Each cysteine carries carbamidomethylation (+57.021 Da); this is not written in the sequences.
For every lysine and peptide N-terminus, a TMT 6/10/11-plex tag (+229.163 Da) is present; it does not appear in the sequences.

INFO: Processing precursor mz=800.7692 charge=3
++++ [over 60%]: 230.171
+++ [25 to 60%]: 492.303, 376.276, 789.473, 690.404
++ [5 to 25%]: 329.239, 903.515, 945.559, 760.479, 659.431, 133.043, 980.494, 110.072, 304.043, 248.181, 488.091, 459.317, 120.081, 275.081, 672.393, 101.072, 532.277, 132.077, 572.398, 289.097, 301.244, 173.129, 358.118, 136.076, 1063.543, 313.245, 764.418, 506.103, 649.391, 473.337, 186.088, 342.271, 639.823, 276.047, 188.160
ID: VYPTVNCQSLGQTSLM[+15.9949]K
Probability correct: 90%
Other possibilities: none found
Formula: C98[13C]8H176N24[15N]2O32S2; Error: +11.0 ppm; Matched intensity: 68%; Cleavages seen: 7 of 16; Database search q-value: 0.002; Taxon: Bos taurus; Stretches of unproven order: P3-T4, Q8-M16
Peak assignments:
y1 376.276
b1 329.239
b2 492.303
b4 690.404
b5 789.473
b6 903.515
b7 1063.543
y2-CH4SO 459.317
y3-CH4SO 572.398
y4-CH4SO 659.431
y5-CH4SO 760.479
y7-CH4SO 945.559
b4-H2O 672.393
a1 301.244
imm. Q 101.072
imm. C(cam) 133.043
imm. Y 136.076
cleaved tag 230.171

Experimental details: The sample originates from Bos taurus. Sample details: material: serum. The sample was digested using trypsin. The instrument was Q Exactive.